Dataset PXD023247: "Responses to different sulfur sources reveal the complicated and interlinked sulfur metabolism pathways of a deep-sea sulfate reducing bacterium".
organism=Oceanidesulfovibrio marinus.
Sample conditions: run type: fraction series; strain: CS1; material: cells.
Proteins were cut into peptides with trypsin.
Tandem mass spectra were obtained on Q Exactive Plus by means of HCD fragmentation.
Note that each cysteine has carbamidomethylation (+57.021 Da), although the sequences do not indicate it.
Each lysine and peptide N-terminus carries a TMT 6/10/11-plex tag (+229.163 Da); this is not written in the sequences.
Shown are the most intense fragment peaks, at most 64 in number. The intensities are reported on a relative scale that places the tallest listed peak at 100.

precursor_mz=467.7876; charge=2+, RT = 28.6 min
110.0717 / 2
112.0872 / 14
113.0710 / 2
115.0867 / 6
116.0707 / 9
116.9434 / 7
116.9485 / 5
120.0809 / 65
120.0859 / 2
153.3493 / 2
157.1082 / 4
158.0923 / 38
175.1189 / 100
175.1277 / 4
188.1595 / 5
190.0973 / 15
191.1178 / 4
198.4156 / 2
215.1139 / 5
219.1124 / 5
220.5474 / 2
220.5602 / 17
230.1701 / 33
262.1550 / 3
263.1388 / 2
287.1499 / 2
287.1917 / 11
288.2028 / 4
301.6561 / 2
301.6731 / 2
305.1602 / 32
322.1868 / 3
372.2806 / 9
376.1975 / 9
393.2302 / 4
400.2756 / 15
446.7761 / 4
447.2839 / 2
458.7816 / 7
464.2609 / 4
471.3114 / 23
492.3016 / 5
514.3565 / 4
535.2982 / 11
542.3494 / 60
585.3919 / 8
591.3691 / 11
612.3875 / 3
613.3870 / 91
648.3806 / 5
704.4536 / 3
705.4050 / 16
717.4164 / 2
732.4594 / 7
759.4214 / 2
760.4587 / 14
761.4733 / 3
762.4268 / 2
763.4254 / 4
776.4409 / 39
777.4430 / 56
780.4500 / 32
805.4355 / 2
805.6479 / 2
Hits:
1. GIAAAFR - very strong
Chemical formula: C40[13C]4H72N11[15N]O10 | Explained intensity: 66% | Cleavages seen: 6 of 6
Labelled peaks:
110.0717 / 2 "n/a"
112.0872 / 14 "imm R-NH3"
113.0710 / 2 "n/a"
115.0867 / 6 "n/a"
116.0707 / 9 "n/a"
116.9434 / 7 "n/a"
116.9485 / 5 "n/a"
120.0809 / 65 "imm F"
120.0859 / 2 "n/a"
153.3493 / 2 "n/a"
157.1082 / 4 "y1-H2O"
158.0923 / 38 "y1-NH3"
175.1189 / 100 "y1"
175.1277 / 4 "n/a"
188.1595 / 5 "n/a"
190.0973 / 15 "n/a"
191.1178 / 4 "internal AF-CO"
198.4156 / 2 "n/a"
215.1139 / 5 "n/a"
219.1124 / 5 "internal AF"
220.5474 / 2 "n/a"
220.5602 / 17 "n/a"
230.1701 / 33 "cleaved tag"
262.1550 / 3 "n/a"
263.1388 / 2 "n/a"
287.1499 / 2 "n/a"
287.1917 / 11 "b1"
288.2028 / 4 "n/a"
301.6561 / 2 "n/a"
301.6731 / 2 "n/a"
305.1602 / 32 "y2-NH3"
322.1868 / 3 "y2"
372.2806 / 9 "a2"
376.1975 / 9 "y3-NH3"
393.2302 / 4 "n/a"
400.2756 / 15 "b2"
446.7761 / 4 "n/a"
447.2839 / 2 "n/a"
458.7816 / 7 "p-H2O^2+"
464.2609 / 4 "y4"
471.3114 / 23 "b3"
492.3016 / 5 "n/a"
514.3565 / 4 "a4"
535.2982 / 11 "y5"
542.3494 / 60 "b4"
585.3919 / 8 "a5"
591.3691 / 11 "n/a"
612.3875 / 3 "n/a"
613.3870 / 91 "b5"
648.3806 / 5 "y6"
704.4536 / 3 "n/a"
705.4050 / 16 "n/a"
717.4164 / 2 "n/a"
732.4594 / 7 "a6"
759.4214 / 2 "n/a"
760.4587 / 14 "b6"
761.4733 / 3 "n/a"
762.4268 / 2 "n/a"
763.4254 / 4 "n/a"
776.4409 / 39 "n/a"
777.4430 / 56 "n/a"
780.4500 / 32 "n/a"
805.4355 / 2 "n/a"
805.6479 / 2 "n/a"